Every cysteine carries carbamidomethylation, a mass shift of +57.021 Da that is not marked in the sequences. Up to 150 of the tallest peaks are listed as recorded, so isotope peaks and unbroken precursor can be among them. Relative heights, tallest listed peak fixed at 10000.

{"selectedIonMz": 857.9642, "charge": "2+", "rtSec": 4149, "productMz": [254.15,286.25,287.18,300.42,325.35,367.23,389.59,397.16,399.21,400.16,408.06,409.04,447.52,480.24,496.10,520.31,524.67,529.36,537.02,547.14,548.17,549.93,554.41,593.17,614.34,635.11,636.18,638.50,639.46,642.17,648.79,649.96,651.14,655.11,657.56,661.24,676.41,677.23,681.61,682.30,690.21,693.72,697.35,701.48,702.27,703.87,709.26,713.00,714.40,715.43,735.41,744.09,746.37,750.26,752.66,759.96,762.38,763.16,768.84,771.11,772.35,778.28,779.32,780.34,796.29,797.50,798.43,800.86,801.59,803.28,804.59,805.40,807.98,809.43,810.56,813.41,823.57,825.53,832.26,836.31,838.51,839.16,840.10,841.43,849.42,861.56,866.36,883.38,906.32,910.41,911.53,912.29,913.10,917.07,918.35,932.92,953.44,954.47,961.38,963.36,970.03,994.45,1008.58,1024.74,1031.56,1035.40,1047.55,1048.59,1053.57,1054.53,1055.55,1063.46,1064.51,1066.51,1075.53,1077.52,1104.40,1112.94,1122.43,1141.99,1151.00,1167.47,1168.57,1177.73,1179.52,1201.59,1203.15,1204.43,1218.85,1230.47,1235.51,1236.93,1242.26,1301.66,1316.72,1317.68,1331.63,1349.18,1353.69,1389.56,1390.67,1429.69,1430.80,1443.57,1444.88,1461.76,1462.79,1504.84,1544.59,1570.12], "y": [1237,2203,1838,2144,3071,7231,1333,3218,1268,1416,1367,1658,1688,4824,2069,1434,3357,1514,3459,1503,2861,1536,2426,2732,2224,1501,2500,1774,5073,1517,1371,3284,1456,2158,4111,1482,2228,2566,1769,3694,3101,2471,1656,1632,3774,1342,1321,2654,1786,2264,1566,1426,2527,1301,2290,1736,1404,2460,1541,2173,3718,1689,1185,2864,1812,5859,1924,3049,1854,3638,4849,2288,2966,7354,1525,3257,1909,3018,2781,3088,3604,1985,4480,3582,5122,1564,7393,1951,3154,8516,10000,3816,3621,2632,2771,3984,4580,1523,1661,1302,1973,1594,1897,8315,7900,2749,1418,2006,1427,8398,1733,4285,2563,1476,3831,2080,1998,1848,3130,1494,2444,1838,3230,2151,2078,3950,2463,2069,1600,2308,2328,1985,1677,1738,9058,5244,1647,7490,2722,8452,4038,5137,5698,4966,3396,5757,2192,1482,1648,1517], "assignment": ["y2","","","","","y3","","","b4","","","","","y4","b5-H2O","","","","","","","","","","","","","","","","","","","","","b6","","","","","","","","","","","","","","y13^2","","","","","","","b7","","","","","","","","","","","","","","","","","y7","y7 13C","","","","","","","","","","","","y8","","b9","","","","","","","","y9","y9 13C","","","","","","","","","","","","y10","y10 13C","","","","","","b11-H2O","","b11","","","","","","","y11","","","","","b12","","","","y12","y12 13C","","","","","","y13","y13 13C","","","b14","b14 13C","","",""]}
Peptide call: DGIIDFTSGSELLITK(+6)
Confidence: 99%
Molecular formula: C70[13C]6H125N17O27; Share of listed intensity explained: 23%; Backbone bonds with an ion: 11 of 15; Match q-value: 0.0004; From protein: Unconventional myosin-Ic (Myo1c, Q9WTI7); Protein positions: 1032-1047

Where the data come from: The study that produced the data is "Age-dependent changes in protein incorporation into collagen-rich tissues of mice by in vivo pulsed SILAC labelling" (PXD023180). The sample material stems from Mus musculus. Enzyme: trypsin. Peptide fragmentation: CID. Fragment tolerance: 0.5 m/z.